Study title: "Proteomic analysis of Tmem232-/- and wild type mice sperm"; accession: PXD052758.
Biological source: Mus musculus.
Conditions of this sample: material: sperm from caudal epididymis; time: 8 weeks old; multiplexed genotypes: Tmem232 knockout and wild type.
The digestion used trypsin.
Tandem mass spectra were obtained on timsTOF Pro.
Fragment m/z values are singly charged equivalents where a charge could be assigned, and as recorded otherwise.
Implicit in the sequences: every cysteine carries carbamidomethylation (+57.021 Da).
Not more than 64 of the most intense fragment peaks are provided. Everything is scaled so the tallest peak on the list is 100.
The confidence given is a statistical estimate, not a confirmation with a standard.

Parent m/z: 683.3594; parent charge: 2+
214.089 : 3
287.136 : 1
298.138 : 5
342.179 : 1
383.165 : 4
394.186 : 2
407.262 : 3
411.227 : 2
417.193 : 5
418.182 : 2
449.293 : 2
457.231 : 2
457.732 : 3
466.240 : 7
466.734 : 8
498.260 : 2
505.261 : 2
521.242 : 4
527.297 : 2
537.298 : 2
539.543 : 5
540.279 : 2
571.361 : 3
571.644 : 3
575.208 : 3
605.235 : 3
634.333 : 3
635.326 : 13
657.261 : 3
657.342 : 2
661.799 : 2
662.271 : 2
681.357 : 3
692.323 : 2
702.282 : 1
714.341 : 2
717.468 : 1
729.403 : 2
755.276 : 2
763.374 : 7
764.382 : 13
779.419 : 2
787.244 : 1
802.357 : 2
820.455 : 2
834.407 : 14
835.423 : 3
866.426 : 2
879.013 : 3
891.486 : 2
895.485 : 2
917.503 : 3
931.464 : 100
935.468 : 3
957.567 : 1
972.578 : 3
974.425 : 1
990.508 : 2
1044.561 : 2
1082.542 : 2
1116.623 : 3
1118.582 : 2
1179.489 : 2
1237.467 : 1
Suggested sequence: [-17.0265]-QLPIPAELSCVR, 99%
Molecular formula: C60H100N16O18S
Intensity explained: 51%
Bond coverage: 6 of 11
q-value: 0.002
Protein's organism: Mus musculus
Measured neutral mass: 1364.704 Da
Residues whose order the peaks leave open: Q1-P3, S9-R12
Fragment annotation: 931.464 y8, 834.407 y7, 466.240 y8(2+), 763.374 y6, 417.193 y3-NH3, 298.138 int(PAE), 521.242 y4, 634.333 y5, 457.732 y8-NH3(2+), 457.231 y8-H2O(2+), 1044.561 y9